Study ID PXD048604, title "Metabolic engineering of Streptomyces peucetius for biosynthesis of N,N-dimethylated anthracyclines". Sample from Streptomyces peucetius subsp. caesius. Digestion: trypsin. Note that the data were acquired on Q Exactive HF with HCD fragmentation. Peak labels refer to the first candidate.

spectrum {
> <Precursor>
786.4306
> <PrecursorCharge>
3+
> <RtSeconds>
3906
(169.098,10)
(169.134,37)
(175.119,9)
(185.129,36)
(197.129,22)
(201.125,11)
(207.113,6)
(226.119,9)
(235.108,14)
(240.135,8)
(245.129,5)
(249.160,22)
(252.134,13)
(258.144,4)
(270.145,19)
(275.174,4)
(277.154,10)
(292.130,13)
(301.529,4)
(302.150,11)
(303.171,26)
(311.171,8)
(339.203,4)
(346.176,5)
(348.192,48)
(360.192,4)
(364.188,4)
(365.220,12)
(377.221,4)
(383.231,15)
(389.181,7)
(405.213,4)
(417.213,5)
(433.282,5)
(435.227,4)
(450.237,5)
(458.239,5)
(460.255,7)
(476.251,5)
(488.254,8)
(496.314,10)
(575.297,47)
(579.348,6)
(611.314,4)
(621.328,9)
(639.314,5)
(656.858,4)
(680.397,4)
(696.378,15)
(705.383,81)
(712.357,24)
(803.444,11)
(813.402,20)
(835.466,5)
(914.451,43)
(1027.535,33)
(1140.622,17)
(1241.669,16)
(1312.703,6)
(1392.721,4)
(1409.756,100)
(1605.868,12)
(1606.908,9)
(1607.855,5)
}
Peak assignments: y1 +R = 175.119 | y5 = 575.297 | y6 +H = 712.357 | y7 +T = 813.402 | y8 +T = 914.451 | y9 +L = 1027.535 | y10 +L = 1140.622 | y11 +T = 1241.669 | y12 +A = 1312.703 | y12(2+) = 656.858 | y13 +P = 1409.756 | y13(2+) = 705.383 | y15 +PV = 1605.868 | y15(2+) = 803.444 | b2 +IA = 185.129 | b3 +Y = 348.192 | y13-17 = 1392.721 | y13-18(2+) = 696.378 | int. PA = 169.098 | int. PV-28 = 169.134 | int. PV = 197.129 | int. LS = 201.125 | int. AY-28 = 207.113 | int. AY = 235.108 | int. LSG-18 = 240.135 | int. FP = 245.129 | int. YL-28 = 249.160 | int. PAT-18 = 252.134 | int. LSG = 258.144 | int. PAT = 270.145 | int. YL = 277.154 | int. SGF = 292.130 | int. GFP = 302.150 | int. YLS-18 = 346.176 | int. YLS = 364.188 | int. PVPA = 365.220 | int. PATL = 383.231 | int. SGFP = 389.181 | int. LSGF = 405.213 | int. AYLS = 435.227 | int. PATLL = 496.314 | int. PVPATL = 579.348
Proposed peptide: IAYLSGFPVPATLLTTHPTMAR (98%)
Molecular formula: C109H173N27O29S | Monoisotopic mass: 2356.2613 Da | Bond coverage: 13 of 21 | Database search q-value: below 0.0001 | Measured neutral mass: 2356.270 Da